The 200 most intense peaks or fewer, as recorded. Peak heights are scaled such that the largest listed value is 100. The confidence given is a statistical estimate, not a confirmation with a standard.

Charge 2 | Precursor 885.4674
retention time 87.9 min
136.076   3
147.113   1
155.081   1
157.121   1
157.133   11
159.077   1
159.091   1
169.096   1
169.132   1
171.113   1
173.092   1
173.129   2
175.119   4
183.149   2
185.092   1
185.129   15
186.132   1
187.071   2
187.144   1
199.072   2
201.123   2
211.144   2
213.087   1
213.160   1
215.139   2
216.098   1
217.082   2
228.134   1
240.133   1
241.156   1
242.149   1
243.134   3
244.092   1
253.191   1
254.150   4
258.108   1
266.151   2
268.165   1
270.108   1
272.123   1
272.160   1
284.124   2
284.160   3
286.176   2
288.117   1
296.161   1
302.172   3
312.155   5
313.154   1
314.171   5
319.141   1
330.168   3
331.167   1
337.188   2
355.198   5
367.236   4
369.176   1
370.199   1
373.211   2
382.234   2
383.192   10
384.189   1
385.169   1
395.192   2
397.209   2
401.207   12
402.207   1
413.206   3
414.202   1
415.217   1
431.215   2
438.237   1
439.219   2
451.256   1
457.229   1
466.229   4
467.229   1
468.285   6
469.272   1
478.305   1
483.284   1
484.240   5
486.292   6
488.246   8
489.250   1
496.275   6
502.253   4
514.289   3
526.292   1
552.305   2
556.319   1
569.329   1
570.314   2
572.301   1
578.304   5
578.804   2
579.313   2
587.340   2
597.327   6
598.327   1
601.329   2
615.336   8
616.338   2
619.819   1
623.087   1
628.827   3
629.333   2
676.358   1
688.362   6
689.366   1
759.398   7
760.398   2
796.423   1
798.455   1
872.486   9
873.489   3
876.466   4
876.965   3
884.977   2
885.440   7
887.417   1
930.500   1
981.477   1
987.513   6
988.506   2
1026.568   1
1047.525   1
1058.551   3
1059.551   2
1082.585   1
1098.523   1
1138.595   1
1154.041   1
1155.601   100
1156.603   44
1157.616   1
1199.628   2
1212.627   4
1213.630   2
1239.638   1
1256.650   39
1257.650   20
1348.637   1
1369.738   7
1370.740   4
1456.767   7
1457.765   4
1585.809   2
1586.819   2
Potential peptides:
* ALESLTPADLASLSPER - firm
Modifications: none
Chemical formula: C76H128N20O28
Intensity explained: 78%
Bonds covered: 13 of 16
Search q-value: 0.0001
Neutral mass: 1768.920 Da
Peaks accounted for: a2 157.13, int AS 159.08, int PA 169.10, int SL-CO 173.13, y1 175.12, int SP 185.09, b2 185.13, b2 M+1 186.13, int AD 187.07, int LT-CO 187.14, int ES-H2O 199.07, int SL 201.12, int LT 215.14, int ES 217.08, int LE 243.13, int LAS-H2O 254.15, int LAS 272.16, int PAD 284.12, int SLT-H2O 284.16, a3 286.18, b3-H2O 296.16, int SLT 302.17, int LES-H2O 312.16, b3 314.17, int LES 330.17, a4 373.21, b4-H2O 383.19, y3-NH3 384.19, int TPAD 385.17, int PADL 397.21, b4 401.21, b4 M+1 402.21, int ESLT 431.22, a5 486.29, y4 488.25, y4 M+1 489.25, b5-H2O 496.28, b5 514.29, y11^2+ 578.30, y11^2+ M+1 578.80, a6 587.34, b6-H2O 597.33, b6-H2O M+1 598.33, y5 601.33, b6 615.34, b6 M+1 616.34, y12-H2O^2+ 619.82, y12^2+ 628.83, y12^2+ M+1 629.33, y13-H2O^2+ 676.36, y6 688.36, y6 M+1 689.37, y7 759.40, y7 M+1 760.40, y8 872.49, y8 M+1 873.49, precursor-H2O^2+ 876.47, precursor-H2O^2+ M+1 876.97, y9 987.51, y10 1058.55, y10 M+1 1059.55, b11 1082.59, y11 1155.60, y11 M+1 1156.60, y11 M+2 1157.62, y12 1256.65, y12 M+1 1257.65, y14 1456.77, y14 M+1 1457.77, y15 1585.81, y15 M+1 1586.82

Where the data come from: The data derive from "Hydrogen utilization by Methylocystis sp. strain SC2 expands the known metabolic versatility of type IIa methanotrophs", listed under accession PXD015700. Biological source: Methylocystis hydrogenophila. Experimental condition: strain: SC2; material: cells. Protease for the digest: trypsin. What were the spectra measured on? Q Exactive.